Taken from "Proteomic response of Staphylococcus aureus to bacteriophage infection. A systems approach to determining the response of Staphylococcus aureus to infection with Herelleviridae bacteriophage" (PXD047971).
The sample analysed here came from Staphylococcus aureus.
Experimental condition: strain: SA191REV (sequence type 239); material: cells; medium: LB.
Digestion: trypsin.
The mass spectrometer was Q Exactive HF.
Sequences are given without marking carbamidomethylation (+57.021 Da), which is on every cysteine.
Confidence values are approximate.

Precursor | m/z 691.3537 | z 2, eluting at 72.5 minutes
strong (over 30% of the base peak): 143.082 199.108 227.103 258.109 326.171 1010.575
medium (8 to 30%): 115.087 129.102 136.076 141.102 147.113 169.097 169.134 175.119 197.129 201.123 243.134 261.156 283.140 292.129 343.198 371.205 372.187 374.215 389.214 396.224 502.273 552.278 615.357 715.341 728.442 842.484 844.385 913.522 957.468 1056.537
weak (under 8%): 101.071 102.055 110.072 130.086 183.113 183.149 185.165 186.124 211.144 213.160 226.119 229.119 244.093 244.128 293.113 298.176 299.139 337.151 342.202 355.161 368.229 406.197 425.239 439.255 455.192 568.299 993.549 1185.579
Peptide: VPEVLEYYQNK
Confidence: near certain
Lower-ranked matches: none close
Molecular formula: C64H96N14O20; Monoisotopic mass: 1380.6925 Da; Error: +0.2 ppm; Explained intensity: 33%; Bonds covered: 9 of 10; Taxon: Staphylococcus aureus
Peak labels: immonium Q 101.071 | immonium E 102.055 | y1-H2O 129.102 | y1-NH3 130.086 | immonium Y 136.076 | y1 147.113 | a2 169.134 | b2 197.129 | y2-NH3 244.128 | y2 261.156 | a3 298.176 | b3 326.171 | internal EVL 342.202 | y3-H2O 371.205 | y3-NH3 372.187 | y3 389.214 | internal LEY 406.197 | b4 425.239 | internal PEVL 439.255 | internal YYQ 455.192 | y4 552.278 | internal PEVLE 568.299 | y5 715.341 | y6 844.385 | y7 957.468 | y8 1056.537 | y9 1185.579
Looks chimeric with: AADLPANLIQAQR [z=2] - b2 143.082 | y1 175.119 | b3 258.109 | y3 374.215 | y4 502.273 | y5 615.357 | y6 728.442 | y7 842.484 | y8 913.522 | y9 1010.575